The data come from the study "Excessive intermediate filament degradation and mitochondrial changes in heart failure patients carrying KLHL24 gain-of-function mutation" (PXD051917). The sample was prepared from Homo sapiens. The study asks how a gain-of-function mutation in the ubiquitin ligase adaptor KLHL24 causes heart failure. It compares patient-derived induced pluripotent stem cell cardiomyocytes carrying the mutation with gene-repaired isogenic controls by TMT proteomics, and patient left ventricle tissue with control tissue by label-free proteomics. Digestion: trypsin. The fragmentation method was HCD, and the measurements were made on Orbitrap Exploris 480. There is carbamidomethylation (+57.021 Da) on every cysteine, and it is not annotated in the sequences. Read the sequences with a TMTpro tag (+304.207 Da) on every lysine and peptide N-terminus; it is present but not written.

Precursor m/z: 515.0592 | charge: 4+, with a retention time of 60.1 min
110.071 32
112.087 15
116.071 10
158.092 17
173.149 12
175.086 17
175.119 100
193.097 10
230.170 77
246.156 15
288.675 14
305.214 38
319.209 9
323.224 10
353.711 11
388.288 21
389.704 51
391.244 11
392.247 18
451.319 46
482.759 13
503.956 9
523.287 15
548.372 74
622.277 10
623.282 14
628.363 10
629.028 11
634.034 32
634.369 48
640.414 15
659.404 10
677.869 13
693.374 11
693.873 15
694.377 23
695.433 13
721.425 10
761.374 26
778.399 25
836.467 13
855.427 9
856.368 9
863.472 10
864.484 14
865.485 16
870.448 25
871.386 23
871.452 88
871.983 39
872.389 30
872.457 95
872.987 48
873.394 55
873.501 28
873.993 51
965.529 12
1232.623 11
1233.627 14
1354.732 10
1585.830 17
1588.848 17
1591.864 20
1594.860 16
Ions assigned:
112.09 → Imm-R-NH3
288.68 → b2++
305.21 → cleaved tag
389.70 → b4++
451.32 → y1
503.96 → b8+++
548.37 → y2
640.41 → y6++
659.40 → y3-H2O
761.37 → b4-NH3
778.40 → b4
Suggested sequence: RDSDLGKEPK
How sure: 0.90
Other possibilities: nothing close
Precursor error: -1.0 ppm
Cleavages seen: 4 of 9
Protein: Leiomodin-1 (LMOD1, P29536)
Protein positions: 117-126
Species: Homo sapiens
Measured neutral mass: 2056.208 Da